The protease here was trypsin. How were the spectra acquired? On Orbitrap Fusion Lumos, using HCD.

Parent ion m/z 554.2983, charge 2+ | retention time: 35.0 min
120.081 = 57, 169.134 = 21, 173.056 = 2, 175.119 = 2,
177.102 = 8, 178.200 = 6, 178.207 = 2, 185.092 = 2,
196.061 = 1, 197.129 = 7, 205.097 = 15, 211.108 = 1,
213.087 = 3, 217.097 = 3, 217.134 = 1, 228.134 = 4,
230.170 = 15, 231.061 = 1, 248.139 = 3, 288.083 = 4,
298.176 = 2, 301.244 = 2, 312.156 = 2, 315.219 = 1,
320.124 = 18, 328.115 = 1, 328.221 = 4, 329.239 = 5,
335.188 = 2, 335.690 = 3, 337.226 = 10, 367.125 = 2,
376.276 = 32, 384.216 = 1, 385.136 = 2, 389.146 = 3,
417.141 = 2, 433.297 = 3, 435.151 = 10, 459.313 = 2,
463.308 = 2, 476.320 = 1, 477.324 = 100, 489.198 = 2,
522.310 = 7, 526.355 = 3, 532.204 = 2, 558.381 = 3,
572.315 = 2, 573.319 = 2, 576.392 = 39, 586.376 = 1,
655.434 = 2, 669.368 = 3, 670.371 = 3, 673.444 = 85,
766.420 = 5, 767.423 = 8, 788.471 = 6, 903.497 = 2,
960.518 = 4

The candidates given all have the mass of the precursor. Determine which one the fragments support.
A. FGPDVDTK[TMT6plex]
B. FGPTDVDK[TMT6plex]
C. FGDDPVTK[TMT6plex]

Candidate C.

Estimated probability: 0.99
Peak assignments: 120.081 is imm F, 169.134 is internal-PV-CO, 173.056 is internal-GD, 177.102 is a2, 185.092 is internal-DP-CO, 197.129 is internal-PV, 205.097 is b2, 213.087 is internal-DP, 230.170 is intact tag, 231.061 is internal-DD, 288.083 is internal-GDD, 298.176 is internal-PVT, 312.156 is internal-DPV, 320.124 is b3, 328.115 is internal-DDP, 328.221 is y4-H2O++, 337.226 is y4++, 376.276 is y1, 385.136 is internal-GDDP, 417.141 is b4-H2O, 435.151 is b4, 459.313 is y2-H2O, 477.324 is y2, 532.204 is b5, 558.381 is y3-H2O, 576.392 is y3, 655.434 is y4-H2O, 673.444 is y4, 788.471 is y5, 903.497 is y6, 960.518 is y7